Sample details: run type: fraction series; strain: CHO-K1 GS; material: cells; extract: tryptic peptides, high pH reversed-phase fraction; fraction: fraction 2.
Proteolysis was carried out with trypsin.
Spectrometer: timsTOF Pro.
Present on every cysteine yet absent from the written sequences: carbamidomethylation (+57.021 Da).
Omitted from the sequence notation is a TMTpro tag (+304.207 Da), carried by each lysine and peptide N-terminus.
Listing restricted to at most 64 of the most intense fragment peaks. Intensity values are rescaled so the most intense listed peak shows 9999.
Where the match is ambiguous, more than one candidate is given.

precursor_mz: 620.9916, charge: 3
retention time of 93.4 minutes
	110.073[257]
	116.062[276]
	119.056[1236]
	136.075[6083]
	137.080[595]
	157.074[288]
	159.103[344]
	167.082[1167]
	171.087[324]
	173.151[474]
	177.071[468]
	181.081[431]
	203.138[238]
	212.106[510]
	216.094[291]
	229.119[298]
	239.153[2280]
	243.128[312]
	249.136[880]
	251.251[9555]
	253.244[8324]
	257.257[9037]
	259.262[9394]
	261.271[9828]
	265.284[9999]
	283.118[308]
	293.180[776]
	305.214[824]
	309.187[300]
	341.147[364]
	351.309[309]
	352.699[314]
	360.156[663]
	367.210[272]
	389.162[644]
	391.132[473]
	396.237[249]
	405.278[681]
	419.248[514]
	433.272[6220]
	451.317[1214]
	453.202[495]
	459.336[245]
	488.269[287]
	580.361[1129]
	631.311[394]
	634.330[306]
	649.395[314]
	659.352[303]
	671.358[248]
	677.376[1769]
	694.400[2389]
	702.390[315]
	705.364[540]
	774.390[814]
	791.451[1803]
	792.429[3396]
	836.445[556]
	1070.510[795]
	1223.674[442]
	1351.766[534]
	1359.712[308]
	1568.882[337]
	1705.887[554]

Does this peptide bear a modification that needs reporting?
No, none.

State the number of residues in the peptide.
It contains 10 residues.

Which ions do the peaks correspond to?
y1 +K	451.317
y2 +E	580.361
y3 +N	694.400
y4 +P	791.451
y4^2	396.237
b1 +Q	433.272
b4 +PFD	792.429
b6 +YD	1070.510
y3-NH3	677.376
a1	405.278
a3	649.395
internal PNE	341.147
internal PFD	360.156
imm Y	136.075
cleaved tag	305.214
imm Y iso1	137.080

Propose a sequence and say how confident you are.
#1 QPFDYDPNEK 99%

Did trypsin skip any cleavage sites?
No missed sites.

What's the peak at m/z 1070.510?
mz=1070.510; ion=b6; description=the first 6 residues (QPFDYD), charge 1+

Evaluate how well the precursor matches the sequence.
m/z calculated: 620.9923. Resulting error: -1.1 ppm.

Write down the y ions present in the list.
y1, y2, y3 and y4.